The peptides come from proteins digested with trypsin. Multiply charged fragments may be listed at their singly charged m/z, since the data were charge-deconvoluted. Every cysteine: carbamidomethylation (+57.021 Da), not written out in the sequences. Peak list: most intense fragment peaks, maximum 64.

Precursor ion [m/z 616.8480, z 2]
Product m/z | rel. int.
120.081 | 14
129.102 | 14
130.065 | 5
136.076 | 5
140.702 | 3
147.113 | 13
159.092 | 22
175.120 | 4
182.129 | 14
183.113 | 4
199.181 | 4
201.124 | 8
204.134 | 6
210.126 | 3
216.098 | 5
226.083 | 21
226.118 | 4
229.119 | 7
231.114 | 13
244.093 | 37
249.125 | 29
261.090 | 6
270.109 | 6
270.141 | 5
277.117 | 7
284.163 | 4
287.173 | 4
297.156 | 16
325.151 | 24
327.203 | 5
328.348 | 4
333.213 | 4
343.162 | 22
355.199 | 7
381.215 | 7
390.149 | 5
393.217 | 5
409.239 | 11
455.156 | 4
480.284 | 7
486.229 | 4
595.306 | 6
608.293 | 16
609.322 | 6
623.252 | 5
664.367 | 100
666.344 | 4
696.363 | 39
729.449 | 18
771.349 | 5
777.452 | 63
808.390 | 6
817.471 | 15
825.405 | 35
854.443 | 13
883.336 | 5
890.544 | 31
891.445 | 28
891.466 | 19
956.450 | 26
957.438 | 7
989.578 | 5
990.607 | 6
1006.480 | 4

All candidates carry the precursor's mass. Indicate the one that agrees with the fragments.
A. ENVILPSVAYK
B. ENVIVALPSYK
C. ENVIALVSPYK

Option A.

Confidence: very strong
Fragment matches:
* 147.11 = y1
* 381.22 = y3
* 480.28 = y4
* 284.16 = y5++
* 664.37 = y6
* 777.45 = y7
* 890.54 = y8
* 244.09 = b2
* 343.16 = b3
* 129.10 = y1-H2O
* 226.08 = b2-H2O
* 325.15 = b3-H2O
* 216.10 = a2
* 327.20 = int NVI
* 355.20 = int PSVA
* 136.08 = Imm-Y